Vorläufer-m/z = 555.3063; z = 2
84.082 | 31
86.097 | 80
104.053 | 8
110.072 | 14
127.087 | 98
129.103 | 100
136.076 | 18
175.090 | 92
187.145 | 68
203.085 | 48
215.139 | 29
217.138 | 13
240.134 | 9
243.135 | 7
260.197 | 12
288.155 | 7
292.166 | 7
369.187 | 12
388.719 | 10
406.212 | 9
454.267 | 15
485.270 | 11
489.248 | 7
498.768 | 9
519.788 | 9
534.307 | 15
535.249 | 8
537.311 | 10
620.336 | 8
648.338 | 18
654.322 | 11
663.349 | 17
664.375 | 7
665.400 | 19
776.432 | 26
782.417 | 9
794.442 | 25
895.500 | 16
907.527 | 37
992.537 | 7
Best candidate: AMLEKNYKL (0.99)
Elemental formula: C50H84N12O14S; Matched intensity: 54%; From protein: Intraflagellar transport protein 172 homolog (IFT172, Q9UG01); Protein positions: 689-697; Species: Homo sapiens; Observed mass: 1108.598 Da; Order taken from the database: K5-Y7, K8-L9
Fragment annotation:
84.082 | 31 [imm(K-NH3)]
86.097 | 80 [imm(L/I)]
104.053 | 8 [imm(M)]
110.072 | 14 [?]
127.087 | 98 [?]
129.103 | 100 [?]
136.076 | 18 [imm(Y)]
175.090 | 92 [a2+]
187.145 | 68 [?]
203.085 | 48 [b2+]
215.139 | 29 [internal LE-CO]
217.138 | 13 [?]
240.134 | 9 [?]
243.135 | 7 [internal LE]
260.197 | 12 [y2+]
288.155 | 7 [?]
292.166 | 7 [internal YK]
369.187 | 12 [?]
388.719 | 10 [y6-H2O++]
406.212 | 9 [internal KNY]
454.267 | 15 [y7++]
485.270 | 11 [internal LEKN]
489.248 | 7 [?]
498.768 | 9 [?]
519.788 | 9 [y8++]
534.307 | 15 [internal KNYK]
535.249 | 8 [internal EKNY]
537.311 | 10 [?]
620.336 | 8 [?]
648.338 | 18 [?]
654.322 | 11 [?]
663.349 | 17 [?]
664.375 | 7 [?]
665.400 | 19 [y5+]
776.432 | 26 [y6-H2O+]
782.417 | 9 [?]
794.442 | 25 [y6+]
895.500 | 16 [?]
907.527 | 37 [y7+]
992.537 | 7 [?]

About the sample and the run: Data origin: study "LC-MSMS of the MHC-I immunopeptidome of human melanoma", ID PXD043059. Species: Homo sapiens. The sample: extract: MHC class I immunoprecipitated peptides. There was no protease digestion in this experiment. What were the spectra measured on? orbitrap.